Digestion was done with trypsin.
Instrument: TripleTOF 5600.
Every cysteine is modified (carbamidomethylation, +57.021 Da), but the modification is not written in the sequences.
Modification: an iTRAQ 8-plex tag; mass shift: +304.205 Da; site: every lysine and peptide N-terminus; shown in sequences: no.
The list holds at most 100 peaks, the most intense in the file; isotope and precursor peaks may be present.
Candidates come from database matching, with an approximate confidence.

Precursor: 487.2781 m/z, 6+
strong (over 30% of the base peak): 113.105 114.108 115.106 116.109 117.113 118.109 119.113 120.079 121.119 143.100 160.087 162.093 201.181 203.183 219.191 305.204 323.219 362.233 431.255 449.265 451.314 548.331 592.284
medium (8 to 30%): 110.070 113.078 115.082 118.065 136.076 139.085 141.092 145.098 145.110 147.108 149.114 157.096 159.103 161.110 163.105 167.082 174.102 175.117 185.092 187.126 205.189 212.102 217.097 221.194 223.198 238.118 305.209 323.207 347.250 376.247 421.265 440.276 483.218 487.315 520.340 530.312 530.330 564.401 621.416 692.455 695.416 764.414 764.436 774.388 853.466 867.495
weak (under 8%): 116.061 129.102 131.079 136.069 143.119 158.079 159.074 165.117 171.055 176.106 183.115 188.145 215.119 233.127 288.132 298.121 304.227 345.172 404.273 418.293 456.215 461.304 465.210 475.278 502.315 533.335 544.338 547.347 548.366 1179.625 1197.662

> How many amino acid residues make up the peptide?
The peptide is 21 residues long.

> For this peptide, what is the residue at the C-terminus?
Lysine [K].

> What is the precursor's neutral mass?
M = (m/z − 1.00728) × 6 = 2917.625 Da.

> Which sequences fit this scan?
* GSVFSAPSASGTPNKETAGLK, near certain

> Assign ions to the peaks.
451.314: y1
564.401: y2
621.416: y3
692.455: y4
362.233: b1
449.265: b2
548.331: b3
853.466: b6
431.255: b2-H2O
530.330: b3-H2O
764.414: b5-H2O
421.265: a2
520.340: a3
305.209: whole tag
113.105: reporter
114.108: reporter
115.106: reporter
116.109: reporter
117.113: reporter
118.109: reporter
119.113: reporter
121.119: reporter

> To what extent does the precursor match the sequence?
The deviation from the calculated m/z of 487.2786 is -0.9 ppm.

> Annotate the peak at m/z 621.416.
The ion at m/z 621.416 is y3, corresponding to the last 3 residues (GLK), charge 1+.